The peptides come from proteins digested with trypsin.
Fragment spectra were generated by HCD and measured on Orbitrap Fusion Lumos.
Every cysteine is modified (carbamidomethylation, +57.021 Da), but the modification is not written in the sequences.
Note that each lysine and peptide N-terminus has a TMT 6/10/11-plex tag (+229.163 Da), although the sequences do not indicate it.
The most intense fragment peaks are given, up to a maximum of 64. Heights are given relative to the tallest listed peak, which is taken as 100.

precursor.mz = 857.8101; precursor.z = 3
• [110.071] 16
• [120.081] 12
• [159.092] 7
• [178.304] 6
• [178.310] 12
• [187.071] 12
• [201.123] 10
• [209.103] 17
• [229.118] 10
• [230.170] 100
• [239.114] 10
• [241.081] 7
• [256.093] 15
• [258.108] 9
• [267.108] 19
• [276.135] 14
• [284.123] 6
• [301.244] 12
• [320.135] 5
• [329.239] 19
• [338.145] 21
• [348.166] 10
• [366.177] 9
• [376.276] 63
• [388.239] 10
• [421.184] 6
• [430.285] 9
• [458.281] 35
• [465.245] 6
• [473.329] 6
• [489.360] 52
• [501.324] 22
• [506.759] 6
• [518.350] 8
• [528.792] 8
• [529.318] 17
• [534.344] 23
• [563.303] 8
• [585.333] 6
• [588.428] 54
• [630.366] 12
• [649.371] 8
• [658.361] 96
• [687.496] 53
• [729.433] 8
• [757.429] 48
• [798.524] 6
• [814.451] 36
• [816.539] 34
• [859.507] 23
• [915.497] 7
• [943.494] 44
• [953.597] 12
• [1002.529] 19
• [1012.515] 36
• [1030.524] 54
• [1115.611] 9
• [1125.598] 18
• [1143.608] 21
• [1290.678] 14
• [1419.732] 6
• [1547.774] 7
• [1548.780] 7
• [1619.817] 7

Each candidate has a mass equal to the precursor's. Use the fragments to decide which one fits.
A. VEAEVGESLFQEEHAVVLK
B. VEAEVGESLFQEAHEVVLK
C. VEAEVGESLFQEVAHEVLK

B fits best. Matched b and y ions: 15 for A, 17 for B and 14 for C.

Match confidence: firm
Annotation:
* 376.276 = y1
* 489.360 = y2
* 588.428 = y3
* 687.496 = y4
* 816.539 = y5
* 953.597 = y6
* 329.239 = b1
* 458.281 = b2
* 529.318 = b3
* 658.361 = b4
* 757.429 = b5
* 814.451 = b6
* 943.494 = b7
* 1030.524 = b8
* 1143.608 = b9
* 1290.678 = b10
* 1547.774 = b12
* 798.524 = y5-H2O
* 1012.515 = b8-H2O
* 1125.598 = b9-H2O
* 301.244 = a1
* 430.285 = a2
* 501.324 = a3
* 630.366 = a4
* 729.433 = a5
* 915.497 = a7
* 1002.529 = a8
* 1115.611 = a9
* 187.071 = int(GE)
* 201.123 = int(SL)
* 209.103 = int(AH)
* 229.118 = int(EV)
* 239.114 = int(HE-CO)
* 258.108 = int(QE)
* 267.108 = int(HE)
* 276.135 = int(FQ)
* 320.135 = int(EAH-H2O)
* 338.145 = int(EAH)
* 348.166 = int(HEV-H2O)
* 366.177 = int(HEV)
* 465.245 = int(HEVV)
* 110.071 = imm(H)
* 120.081 = imm(F)
* 230.170 = tag ion
* 1548.780 = b12 isotope